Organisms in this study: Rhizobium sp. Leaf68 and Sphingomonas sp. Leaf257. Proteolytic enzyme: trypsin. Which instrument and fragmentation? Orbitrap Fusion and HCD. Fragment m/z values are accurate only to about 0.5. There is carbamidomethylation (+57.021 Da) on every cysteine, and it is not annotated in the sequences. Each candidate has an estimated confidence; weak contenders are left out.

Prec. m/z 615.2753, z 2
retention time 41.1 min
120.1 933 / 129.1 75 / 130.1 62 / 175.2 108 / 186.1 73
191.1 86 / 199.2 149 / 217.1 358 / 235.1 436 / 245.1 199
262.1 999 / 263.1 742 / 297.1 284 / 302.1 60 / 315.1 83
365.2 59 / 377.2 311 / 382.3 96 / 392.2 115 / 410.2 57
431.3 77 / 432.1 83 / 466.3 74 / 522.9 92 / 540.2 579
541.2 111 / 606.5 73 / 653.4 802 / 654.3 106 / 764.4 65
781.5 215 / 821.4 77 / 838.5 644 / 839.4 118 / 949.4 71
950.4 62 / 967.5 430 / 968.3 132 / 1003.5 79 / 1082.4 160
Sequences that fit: {"FDEGQLYDSR": 0.99}
Formula: C53H76N14O20 | Calculated monoisotopic mass: 1228.5360 Da | Precursor mass error: +0.0 ppm | Explained intensity: 64% | Bonds covered: 9 of 9 | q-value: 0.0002 | Residues whose order the peaks leave open: none
Peak identities:
| m/z | ion |
|---|---|
| 175.2 | y1 |
| 235.1 | a2 |
| 245.1 | b2-H2O or y2-NH3 |
| 262.1 | y2 |
| 377.2 | y3 |
| 382.3 | y6-H2O++ |
| 392.2 | b3 |
| 431.3 | b4-H2O |
| 432.1 | b4-NH3 |
| 540.2 | y4 |
| 541.2 | y4 isotope |
| 606.5 | parent-H2O++ |
| 653.4 | y5 |
| 654.3 | y5 isotope |
| 764.4 | y6-NH3 |
| 781.5 | y6 |
| 821.4 | y7-NH3 |
| 838.5 | y7 |
| 839.4 | y7 isotope |
| 949.4 | y8-H2O |
| 967.5 | y8 |
| 968.3 | y8 isotope |
| 1082.4 | y9 |